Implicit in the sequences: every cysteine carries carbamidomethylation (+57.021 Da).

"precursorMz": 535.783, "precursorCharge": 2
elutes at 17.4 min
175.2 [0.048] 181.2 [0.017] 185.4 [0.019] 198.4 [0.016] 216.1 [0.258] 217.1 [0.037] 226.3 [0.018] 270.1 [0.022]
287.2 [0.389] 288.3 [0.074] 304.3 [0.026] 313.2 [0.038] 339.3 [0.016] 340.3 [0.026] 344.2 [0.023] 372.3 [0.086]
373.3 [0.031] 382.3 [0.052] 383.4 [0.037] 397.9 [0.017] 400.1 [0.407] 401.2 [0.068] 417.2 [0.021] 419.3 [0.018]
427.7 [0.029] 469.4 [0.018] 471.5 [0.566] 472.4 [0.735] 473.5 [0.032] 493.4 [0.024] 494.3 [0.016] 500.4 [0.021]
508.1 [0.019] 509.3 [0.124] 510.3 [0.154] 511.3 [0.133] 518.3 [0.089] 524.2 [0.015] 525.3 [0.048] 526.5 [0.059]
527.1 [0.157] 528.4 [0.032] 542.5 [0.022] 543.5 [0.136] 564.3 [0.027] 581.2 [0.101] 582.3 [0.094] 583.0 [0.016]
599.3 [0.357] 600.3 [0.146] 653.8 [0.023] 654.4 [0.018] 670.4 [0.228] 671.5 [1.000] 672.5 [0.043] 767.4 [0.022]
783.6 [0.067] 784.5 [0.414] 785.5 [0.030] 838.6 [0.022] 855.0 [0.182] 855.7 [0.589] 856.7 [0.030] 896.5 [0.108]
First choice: SQALQAPAQ[+0.9840]R [98%]
Explained intensity: 71%
Backbone bonds with an ion: 7 of 9
Measured neutral mass: 1069.551 Da
Annotation: y1 = 175.2, b2 = 216.1, b3-NH3 = 270.1, b3 = 287.2, y2 = 304.3, a4 = 372.3, b4-H2O = 382.3, b4 = 400.1, b4+i = 401.2, y4 = 472.4, y4+i = 473.5, a5 = 500.4, b5-H2O = 510.3, y5-H2O = 525.3, parent-H2O^2 = 527.1, b5 = 528.4, y5 = 543.5, b6-H2O = 581.2, b6 = 599.3, b6+i = 600.3, y6 = 671.5, y6+i = 672.5, y7 = 784.5, y7+i = 785.5, y8-NH3 = 838.6, y8 = 855.7, y8+i = 856.7, b9 = 896.5

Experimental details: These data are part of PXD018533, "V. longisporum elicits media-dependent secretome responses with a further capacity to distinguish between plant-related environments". The origin of the sample is Verticillium longisporum. Conditions of this sample: strain: Vl43; material: culture supernatant (exoproteome); medium: simulated xylem medium; time: 4 days in test medium after 4 days pre-culture. Digest: trypsin. Fragmentation: CID; instrument: LTQ Orbitrap Velos. Expect fragment mass errors of up to 0.5 m/z.